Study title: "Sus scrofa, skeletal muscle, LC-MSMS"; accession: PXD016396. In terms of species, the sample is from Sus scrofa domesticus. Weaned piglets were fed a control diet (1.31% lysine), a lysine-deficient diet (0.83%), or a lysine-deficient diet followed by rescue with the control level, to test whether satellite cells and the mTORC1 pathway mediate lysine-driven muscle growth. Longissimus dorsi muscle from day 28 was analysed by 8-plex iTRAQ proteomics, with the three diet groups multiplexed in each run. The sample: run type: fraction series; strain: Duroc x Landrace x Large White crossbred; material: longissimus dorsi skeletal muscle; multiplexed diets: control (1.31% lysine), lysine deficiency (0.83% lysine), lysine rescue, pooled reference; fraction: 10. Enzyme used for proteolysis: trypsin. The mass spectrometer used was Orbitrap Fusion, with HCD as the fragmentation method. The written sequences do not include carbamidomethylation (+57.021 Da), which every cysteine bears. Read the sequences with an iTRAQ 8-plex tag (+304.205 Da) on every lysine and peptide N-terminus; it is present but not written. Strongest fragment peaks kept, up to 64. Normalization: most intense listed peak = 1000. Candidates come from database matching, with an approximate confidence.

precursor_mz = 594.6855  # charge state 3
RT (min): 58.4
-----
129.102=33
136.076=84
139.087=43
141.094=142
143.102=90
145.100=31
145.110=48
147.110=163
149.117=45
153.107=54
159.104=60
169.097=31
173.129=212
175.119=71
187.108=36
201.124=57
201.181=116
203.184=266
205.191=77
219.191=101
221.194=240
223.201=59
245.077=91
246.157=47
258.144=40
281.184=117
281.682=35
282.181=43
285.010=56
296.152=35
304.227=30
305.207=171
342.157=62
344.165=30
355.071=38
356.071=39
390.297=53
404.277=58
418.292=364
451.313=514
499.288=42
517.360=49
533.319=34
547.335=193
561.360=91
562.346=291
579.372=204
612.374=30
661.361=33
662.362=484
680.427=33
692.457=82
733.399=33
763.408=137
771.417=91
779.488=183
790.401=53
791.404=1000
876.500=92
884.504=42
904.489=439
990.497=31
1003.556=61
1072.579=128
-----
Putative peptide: LEDELVSLQK [0.99]
Modified residues: only the fixed ones | Elemental formula: C65[13C]14H136N18[15N]2O25 | Calculated monoisotopic mass: 1781.0396 Da | Mass error: -2.8 ppm
Peaks accounted for:
  169.097 int VS-H2O
  173.129 int SL-CO
  187.108 int VS
  201.124 int SL
  245.077 int ED
  390.297 a1
  418.292 b1
  451.313 y1
  547.335 b2
  561.360 y2-H2O
  562.346 y2-NH3
  579.372 y2
  662.362 b3
  692.457 y3
  763.408 a4
  779.488 y4
  791.404 b4
  904.489 b5
  1003.556 b6
  1072.579 b7-H2O